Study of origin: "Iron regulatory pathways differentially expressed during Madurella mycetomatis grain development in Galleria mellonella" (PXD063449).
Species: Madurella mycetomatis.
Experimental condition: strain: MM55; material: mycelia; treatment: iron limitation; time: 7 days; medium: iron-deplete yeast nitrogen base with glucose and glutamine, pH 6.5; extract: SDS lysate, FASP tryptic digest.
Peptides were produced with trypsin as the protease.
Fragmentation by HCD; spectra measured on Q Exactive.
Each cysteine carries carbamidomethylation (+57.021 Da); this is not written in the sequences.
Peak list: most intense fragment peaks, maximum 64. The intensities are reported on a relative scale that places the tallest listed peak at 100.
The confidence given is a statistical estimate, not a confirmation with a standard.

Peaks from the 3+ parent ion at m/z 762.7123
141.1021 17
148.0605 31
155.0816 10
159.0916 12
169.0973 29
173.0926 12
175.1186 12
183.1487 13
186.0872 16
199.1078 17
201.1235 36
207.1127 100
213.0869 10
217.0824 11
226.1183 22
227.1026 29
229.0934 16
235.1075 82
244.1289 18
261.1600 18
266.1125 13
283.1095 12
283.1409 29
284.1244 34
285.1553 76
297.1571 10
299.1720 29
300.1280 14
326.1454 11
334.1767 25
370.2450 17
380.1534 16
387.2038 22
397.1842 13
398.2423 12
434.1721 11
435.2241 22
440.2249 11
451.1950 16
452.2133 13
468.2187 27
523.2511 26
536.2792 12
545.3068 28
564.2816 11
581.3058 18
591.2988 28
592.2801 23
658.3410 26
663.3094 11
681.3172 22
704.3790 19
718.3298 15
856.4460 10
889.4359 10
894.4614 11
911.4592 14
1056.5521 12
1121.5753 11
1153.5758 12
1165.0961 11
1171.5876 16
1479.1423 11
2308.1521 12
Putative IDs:
* AYVTPEGPAASAPANNALKDSLE (prob. 90%)
Chemical formula: C99H156N26O36 | Calculated monoisotopic mass: 2285.1176 Da | Mass error: -1.1 ppm | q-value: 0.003 | Taxon: Madurella mycetomatis | Measured neutral mass: 2285.115 Da
Fragment annotation:
141.1021 17 ?
148.0605 31 y1
155.0816 10 ?
159.0916 12 ?
169.0973 29 ?
173.0926 12 ?
175.1186 12 ?
183.1487 13 ?
186.0872 16 ?
199.1078 17 ?
201.1235 36 ?
207.1127 100 a2
213.0869 10 ?
217.0824 11 ?
226.1183 22 int. GPA
227.1026 29 ?
229.0934 16 ?
235.1075 82 b2
244.1289 18 ?
261.1600 18 ?
266.1125 13 int. PEG-H2O
283.1095 12 ?
283.1409 29 int. PAN
284.1244 34 int. PEG
285.1553 76 ?
297.1571 10 int. GPAA
299.1720 29 int. NAL
300.1280 14 int. ANN
326.1454 11 ?
334.1767 25 b3
370.2450 17 ?
380.1534 16 ?
387.2038 22 ?
397.1842 13 int. PANN
398.2423 12 ?
434.1721 11 ?
435.2241 22 b4
440.2249 11 ?
451.1950 16 ?
452.2133 13 int. PEGPA
468.2187 27 int. PANNA
523.2511 26 int. PEGPAA
536.2792 12 ?
545.3068 28 ?
564.2816 11 ?
581.3058 18 int. PANNAL
591.2988 28 y5
592.2801 23 ?
658.3410 26 ?
663.3094 11 ?
681.3172 22 ?
704.3790 19 y6
718.3298 15 ?
856.4460 10 ?
889.4359 10 ?
894.4614 11 ?
911.4592 14 ?
1056.5521 12 ?
1121.5753 11 ?
1153.5758 12 y11-H2O
1165.0961 11 ?
1171.5876 16 y11
1479.1423 11 ?
2308.1521 12 ?